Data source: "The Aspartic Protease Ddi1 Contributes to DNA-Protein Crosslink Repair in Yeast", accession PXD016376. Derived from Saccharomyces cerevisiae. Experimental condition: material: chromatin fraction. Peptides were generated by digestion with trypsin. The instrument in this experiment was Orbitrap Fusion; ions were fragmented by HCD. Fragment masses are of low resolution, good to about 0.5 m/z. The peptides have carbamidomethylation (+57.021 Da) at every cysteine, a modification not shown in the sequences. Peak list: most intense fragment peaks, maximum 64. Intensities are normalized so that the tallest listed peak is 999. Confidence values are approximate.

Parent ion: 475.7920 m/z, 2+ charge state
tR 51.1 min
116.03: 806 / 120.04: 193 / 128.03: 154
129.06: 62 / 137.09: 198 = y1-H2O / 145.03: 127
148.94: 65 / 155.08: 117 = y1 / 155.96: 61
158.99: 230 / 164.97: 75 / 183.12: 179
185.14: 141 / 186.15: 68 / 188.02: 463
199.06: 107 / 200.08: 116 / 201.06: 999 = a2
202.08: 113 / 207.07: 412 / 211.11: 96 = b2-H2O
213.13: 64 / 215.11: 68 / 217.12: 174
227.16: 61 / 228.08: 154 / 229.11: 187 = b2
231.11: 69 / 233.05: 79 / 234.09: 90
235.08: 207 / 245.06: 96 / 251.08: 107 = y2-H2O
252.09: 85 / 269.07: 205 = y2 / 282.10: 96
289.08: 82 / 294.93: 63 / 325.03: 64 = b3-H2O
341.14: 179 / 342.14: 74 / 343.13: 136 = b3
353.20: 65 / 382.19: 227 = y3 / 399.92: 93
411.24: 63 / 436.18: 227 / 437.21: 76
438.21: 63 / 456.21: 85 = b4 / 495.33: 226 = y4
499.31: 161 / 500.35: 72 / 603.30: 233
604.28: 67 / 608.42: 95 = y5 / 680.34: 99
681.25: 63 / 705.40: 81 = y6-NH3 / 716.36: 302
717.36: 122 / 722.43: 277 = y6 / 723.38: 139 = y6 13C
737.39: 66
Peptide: DLNLILNK(+8.01) [0.99]
Matched intensity: 32%; Bond coverage: 6 of 7; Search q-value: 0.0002; From protein: Nucleoporin NUP82 (NUP82, P40368); Neutral mass: 949.569 Da; Residues the ladder does not order: D1-L2